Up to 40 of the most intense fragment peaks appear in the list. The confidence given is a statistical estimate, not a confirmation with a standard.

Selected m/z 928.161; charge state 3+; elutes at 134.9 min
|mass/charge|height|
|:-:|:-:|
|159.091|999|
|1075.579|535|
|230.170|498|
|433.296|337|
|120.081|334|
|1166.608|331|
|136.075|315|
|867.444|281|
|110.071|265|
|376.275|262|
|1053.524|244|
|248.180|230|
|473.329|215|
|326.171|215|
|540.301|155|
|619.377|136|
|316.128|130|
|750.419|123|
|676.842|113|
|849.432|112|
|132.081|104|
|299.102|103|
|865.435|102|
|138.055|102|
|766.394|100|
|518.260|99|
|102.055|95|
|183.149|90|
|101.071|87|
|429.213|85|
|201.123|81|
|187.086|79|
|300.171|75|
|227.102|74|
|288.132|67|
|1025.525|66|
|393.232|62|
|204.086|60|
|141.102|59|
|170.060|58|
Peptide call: [TMT6plex]-YFPETWIWELIPLDMWGK[TMT6plex]
Certainty: 99%
Alternatives: none
PTMs: a TMT 6/10/11-plex tag on the N-terminus and a TMT 6/10/11-plex tag on K18
Formula: C132[13C]8H198N24[15N]2O31S
Matched intensity: 77%
Backbone bonds with an ion: 12 of 17
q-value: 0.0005
Protein's organism: Bos taurus
What each peak is:
* 102.055 = immonium E
* 120.081 = immonium F
* 136.075 = immonium Y
* 159.091 = immonium W
* 227.102 = int(PE)
* 230.170 = whole tag
* 288.132 = int(TW)
* 300.171 = int(WI)
* 316.128 = int(WE)
* 326.171 = int(PLD)
* 376.275 = y1
* 393.232 = b1
* 429.213 = int(IWE)
* 433.296 = y2
* 540.301 = b2
* 619.377 = y3
* 750.419 = y4
* 766.394 = b4
* 849.432 = b5-H2O
* 865.435 = y5
* 867.444 = b5
* 1025.525 = a6
* 1053.524 = b6
* 1075.579 = y7
* 1166.608 = b7

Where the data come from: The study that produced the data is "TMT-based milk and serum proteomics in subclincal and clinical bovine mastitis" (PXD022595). This sample is of Bos taurus origin. Naturally occurring bovine mastitis was studied by quantifying milk and serum proteome changes in healthy cows, cows with subclinical mastitis and cows with clinical mastitis. Samples from individual cows were TMT sixplex labelled together with a pooled internal standard and analysed by shotgun LC-MS/MS; these runs are the serum sets. BCA protein assay; 35 µg protein reduced (DTT), alkylated (IAA), acetone-precipitated, trypsin-digested; TMT sixplex labelling with pooled internal standard; DDA LC-MS/MS on Q Exactive. The sample: material: serum. Enzyme used for proteolysis: trypsin. The instrument was Q Exactive.